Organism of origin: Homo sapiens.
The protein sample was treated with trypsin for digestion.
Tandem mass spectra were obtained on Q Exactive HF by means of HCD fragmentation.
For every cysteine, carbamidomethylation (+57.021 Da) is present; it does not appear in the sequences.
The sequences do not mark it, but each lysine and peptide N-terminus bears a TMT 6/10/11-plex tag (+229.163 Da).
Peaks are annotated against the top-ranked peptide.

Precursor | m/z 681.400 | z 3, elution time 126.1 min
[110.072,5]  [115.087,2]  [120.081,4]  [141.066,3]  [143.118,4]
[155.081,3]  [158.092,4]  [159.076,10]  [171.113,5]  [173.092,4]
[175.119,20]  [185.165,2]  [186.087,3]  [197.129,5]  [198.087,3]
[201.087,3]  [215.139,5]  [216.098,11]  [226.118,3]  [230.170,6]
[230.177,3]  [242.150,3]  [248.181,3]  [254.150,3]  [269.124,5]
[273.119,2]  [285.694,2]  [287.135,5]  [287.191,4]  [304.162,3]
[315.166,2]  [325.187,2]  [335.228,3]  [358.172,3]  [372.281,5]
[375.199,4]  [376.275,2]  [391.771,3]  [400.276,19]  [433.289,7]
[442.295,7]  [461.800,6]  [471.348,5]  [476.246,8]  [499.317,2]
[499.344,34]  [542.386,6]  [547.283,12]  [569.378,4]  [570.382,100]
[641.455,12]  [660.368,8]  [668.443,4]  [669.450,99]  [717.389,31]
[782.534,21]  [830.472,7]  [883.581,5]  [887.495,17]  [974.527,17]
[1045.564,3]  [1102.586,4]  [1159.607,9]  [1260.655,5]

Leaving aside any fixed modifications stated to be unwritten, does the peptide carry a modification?
None to report.

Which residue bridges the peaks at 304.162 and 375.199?
The gap equals 71.037 and corresponds to alanine (A), which has a residue mass of 71.037.

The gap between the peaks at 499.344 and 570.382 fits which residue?
gap=71.038; residue=alanine (A); residue mass=71.037

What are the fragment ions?
y1 +R	175.119
y2 +E	304.162
y3 +A	375.199
y4 +T	476.246
y5 +A	547.283
y6 +L	660.368
y7 +G	717.389
y8 +L	830.472
y9 +G	887.495
y10 +S	974.527
y11 +A	1045.564
y12 +G	1102.586
y13 +G	1159.607
y14 +T	1260.655
b1 +G	287.191
b2 +L	400.276
b3 +V	499.344
b4 +A	570.382
b5 +V	669.450
b6 +I	782.534
b7 +T	883.581
y1-NH3	158.092
y2-NH3	287.135
y3-NH3	358.172
a2	372.281
a3	471.348
a4	542.386
a5	641.455
TG-H2O internal	141.066
VA-CO internal	143.118
AT-H2O internal	155.081
TG internal	159.076
VA internal	171.113
AT internal	173.092
GGA internal	186.087
IT-H2O internal	197.129
TGG-H2O internal	198.087
AE internal	201.087
IT internal	215.139
TGG internal	216.098
GLA internal	242.150
GGAS internal	273.119
SGLG internal	315.166
intact tag	230.170

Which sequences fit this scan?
{"GLVAVITGGASGLGLATAER": "confident"}

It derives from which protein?
3-hydroxyacyl-CoA dehydrogenase type-2 (HSD17B10, Q99714), residues 10 to 29.

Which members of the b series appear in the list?
b1, b2, b3, b4, b5, b6 and b7.